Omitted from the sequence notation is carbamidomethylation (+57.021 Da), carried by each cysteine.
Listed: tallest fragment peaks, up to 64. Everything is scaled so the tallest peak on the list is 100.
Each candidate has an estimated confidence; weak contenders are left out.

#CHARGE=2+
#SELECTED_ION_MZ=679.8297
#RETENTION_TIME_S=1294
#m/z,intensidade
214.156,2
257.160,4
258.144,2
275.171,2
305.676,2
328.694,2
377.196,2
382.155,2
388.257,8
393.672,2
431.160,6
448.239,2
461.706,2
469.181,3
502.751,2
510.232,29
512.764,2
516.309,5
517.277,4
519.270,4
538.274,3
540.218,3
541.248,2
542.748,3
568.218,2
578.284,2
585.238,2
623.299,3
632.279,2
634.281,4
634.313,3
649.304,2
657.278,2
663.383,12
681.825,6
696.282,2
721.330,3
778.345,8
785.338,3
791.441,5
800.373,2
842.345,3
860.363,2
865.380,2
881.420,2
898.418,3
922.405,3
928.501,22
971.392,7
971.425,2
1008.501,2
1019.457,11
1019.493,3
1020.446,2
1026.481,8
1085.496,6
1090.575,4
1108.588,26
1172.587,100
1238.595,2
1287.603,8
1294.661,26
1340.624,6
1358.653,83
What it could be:
1. ADPM[Oxidation]HQFQIQK | 99%
PTMs: oxidation on M4 | Elemental formula: C59H91N17O18S | Theoretical neutral mass: 1357.6449 Da | Precursor mass error: -0.0 ppm | Bond coverage: 9 of 10 | Measured neutral mass: 1357.645 Da | Order not fixed by the main ion series: Q10-K11
Identified fragments: {"257.160": "y(2)-H2O", "258.144": "y(2)-NH3", "275.171": "y(2)", "382.155": "int. PM[Oxidation]H", "388.257": "y(3)", "431.160": "b(4)", "516.309": "y(4)", "517.277": "int. QFQI", "538.274": "y(8)++", "541.248": "int. HQFQ", "542.748": "b(9)++", "568.218": "b(5)", "578.284": "y(9)-NH3++", "632.279": "b(6)-CH4SO", "657.278": "int. PM[Oxidation]HQF", "663.383": "y(5)", "696.282": "b(6)", "785.338": "int. PM[Oxidation]HQFQ", "791.441": "y(6)", "928.501": "y(7)", "971.392": "b(8)", "1108.588": "y(9)-CH4SO", "1172.587": "y(9)", "1287.603": "y(10)", "1358.653": "precursor"}

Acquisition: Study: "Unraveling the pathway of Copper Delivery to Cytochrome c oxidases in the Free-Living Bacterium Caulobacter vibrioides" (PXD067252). The sample material stems from Caulobacter vibrioides NA1000. Sample conditions: strain: NA1000; material: whole cells. The proteins were cleaved with trypsin. Tandem mass spectra were obtained on timsTOF Pro.